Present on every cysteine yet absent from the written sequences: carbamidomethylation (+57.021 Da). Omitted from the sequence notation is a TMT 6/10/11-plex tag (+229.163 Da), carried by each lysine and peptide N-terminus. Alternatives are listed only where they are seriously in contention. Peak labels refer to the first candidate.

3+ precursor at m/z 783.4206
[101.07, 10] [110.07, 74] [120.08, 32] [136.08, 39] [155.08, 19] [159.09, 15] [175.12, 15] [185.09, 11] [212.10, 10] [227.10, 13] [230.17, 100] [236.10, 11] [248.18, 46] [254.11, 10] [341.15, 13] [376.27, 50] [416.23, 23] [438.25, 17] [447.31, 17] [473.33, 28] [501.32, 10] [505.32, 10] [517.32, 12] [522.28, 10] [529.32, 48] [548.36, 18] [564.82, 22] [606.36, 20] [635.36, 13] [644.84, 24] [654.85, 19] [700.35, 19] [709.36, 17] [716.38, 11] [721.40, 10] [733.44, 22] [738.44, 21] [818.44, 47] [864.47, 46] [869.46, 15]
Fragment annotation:
376.27  y1
505.32  y2
606.36  y3
721.40  y4
818.44  y5
738.44  b4
438.25  b5²⁺
522.28  b7²⁺
709.36  b10²⁺
644.84  y9-NH3²⁺
700.35  b10-H2O²⁺
110.07  H immonium
120.08  F immonium
230.17  whole tag
Peptide call: LFTFHAD(-18.01)ICTLPDTEK, likely or LFTFHADICT(-18.01)LPDTEK, long shot
Localization is not certain.
Species: Bos taurus; Precursor neutral mass: 2347.240 Da

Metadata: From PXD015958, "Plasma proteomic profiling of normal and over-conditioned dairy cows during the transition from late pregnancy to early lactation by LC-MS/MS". Taxonomy: Bos taurus. Protease for the digest: trypsin. The measurements were made on Q Exactive Plus.